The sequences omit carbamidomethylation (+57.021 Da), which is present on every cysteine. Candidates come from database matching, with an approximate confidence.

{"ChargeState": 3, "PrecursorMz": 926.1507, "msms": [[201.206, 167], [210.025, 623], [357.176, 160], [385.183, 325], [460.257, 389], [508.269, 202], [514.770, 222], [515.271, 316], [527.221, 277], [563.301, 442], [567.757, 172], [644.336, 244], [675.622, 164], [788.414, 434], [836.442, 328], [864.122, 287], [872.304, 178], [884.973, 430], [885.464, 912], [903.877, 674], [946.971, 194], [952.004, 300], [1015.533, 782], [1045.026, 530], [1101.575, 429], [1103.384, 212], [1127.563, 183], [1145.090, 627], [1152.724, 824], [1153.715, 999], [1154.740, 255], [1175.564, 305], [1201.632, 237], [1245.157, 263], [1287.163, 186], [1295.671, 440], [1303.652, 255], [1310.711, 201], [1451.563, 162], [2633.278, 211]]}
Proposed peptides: none found
Observed mass: 2775.430 Da

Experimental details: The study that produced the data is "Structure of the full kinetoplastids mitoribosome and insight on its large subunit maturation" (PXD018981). Organisms in this study: Leishmania tarentolae and Trypanosoma cruzi cruzi. The mass spectrometer used for acquisition was Q Exactive.